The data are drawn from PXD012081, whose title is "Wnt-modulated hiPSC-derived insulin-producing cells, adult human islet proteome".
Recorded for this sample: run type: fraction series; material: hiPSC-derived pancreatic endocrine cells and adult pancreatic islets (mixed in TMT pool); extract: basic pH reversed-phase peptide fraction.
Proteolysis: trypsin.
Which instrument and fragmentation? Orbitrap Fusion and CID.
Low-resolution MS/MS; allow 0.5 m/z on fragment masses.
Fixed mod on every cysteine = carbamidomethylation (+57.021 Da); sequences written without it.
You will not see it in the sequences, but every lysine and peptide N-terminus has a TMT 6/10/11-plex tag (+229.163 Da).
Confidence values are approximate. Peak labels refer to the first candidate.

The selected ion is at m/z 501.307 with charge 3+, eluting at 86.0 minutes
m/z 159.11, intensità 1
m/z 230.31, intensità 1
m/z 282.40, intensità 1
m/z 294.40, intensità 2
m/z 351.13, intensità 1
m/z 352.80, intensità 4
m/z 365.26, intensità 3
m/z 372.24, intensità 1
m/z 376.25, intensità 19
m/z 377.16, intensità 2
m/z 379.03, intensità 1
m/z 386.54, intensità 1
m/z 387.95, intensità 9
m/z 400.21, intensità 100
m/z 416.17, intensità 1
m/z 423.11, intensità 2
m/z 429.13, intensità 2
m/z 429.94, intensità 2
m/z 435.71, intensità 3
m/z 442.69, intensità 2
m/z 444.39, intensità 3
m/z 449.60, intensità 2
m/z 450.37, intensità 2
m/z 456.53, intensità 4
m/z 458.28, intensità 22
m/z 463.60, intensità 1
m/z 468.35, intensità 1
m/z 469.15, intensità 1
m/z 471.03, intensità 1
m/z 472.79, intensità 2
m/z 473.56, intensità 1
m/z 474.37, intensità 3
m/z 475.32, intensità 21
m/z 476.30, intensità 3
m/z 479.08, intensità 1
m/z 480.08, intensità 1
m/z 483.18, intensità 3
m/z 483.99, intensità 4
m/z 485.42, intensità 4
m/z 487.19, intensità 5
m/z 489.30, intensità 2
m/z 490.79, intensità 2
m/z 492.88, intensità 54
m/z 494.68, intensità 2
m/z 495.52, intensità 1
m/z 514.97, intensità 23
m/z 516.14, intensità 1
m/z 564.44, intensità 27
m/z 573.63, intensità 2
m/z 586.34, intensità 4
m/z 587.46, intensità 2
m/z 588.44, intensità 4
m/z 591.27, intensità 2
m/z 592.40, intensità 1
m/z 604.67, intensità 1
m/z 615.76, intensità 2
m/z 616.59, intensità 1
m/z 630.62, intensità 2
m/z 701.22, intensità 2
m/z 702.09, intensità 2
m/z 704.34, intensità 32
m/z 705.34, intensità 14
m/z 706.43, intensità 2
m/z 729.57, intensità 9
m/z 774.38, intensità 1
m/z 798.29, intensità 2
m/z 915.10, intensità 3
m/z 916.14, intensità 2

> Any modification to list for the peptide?
Yes, the peptide carries oxidation on M1.

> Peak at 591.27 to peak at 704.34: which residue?
The spacing of 113.07 matches leucine or isoleucine (L/I), whose residue mass is 113.08.

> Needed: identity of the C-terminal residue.
Lysine, symbol K.

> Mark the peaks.
352.80 (b4++), 376.25 (y1+), 400.21 (y5++), 456.53 (y6++), 586.34 (y3-H2O+), 587.46 (y3-H2O+ 13C), 591.27 (b3+), 592.40 (b3+ 13C), 704.34 (b4+), 705.34 (b4+ 13C)

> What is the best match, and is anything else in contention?
M(+15.99)TILPPVEK [98%]